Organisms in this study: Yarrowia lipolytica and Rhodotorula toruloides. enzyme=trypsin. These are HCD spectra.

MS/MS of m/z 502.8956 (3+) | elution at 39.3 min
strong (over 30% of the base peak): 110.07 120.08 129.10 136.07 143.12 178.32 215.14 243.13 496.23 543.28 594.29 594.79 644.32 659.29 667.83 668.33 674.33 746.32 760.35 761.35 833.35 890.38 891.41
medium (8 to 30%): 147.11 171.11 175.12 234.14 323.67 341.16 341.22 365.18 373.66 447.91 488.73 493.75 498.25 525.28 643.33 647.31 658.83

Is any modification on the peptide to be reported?
Modifications to report: none.

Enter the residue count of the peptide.
13 residues.

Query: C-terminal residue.
It is lysine (K).

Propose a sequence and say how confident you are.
{"LRDASMSSYMMSK": 0.99}

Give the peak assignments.
y1-H2O (129.10); Y immonium (136.07); y1 (147.11); y2 (234.14); y3 (365.18); y6(2+) (373.66); b5-H2O (525.28); b5 (543.28); y5 (659.29); b6 (674.33); y6 (746.32); b7 (761.35); y7 (833.35)